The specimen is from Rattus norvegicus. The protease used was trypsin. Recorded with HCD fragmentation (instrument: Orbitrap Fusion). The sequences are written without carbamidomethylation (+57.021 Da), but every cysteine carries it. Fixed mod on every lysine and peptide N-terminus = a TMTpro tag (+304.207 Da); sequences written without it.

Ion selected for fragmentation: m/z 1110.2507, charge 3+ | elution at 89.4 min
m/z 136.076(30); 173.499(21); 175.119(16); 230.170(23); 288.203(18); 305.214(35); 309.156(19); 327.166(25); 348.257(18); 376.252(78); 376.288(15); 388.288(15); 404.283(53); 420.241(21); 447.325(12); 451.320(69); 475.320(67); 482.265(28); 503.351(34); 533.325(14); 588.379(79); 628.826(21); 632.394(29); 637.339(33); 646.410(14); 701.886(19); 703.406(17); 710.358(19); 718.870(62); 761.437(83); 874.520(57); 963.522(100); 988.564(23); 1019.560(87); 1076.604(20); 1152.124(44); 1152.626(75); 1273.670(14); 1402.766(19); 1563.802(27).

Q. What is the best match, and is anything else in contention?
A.
  VVEEINGNNYVYIDPTQLPYDHK (99%)

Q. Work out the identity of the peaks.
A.
136.076: immonium Y
305.214: cleaved tag
309.156: internal-PTQ-H2O
327.166: internal-PTQ
376.288: a1
404.283: b1
451.320: y1
482.265: y5++
503.351: b2
588.379: y2
632.394: b3
701.886: y9++
703.406: y3
761.437: b4
874.520: b5
963.522: y5
988.564: b6
1076.604: y6
1273.670: b9
1402.766: y9